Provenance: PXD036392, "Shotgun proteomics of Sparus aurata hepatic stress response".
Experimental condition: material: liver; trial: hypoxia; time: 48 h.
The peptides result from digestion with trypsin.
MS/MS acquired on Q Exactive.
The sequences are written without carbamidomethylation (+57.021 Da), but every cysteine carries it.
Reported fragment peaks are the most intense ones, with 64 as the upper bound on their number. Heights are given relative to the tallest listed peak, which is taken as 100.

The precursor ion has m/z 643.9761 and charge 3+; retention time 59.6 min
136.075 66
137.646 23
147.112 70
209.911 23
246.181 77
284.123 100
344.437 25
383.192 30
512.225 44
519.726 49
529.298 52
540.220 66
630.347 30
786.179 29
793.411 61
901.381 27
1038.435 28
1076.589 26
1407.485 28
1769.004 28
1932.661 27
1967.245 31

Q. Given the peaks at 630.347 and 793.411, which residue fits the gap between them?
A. Measured gap 163.064 versus residue mass 163.063: a match to tyrosine (Y).

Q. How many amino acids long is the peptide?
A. Residue count: 17.

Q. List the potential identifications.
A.
1. [Gln->pyro-Glu]-QGAYHPYTHVYTPADVK, firm

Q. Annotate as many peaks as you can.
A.
- 147.112: y1
- 246.181: y2
- 529.298: y5
- 630.347: y6
- 793.411: y7
- 540.220: b5
- 901.381: b8
- 1038.435: b9
- 519.726: b9++
- 512.225: a5
- 284.123: int. PAD
- 383.192: int. PADV
- 136.075: immonium Y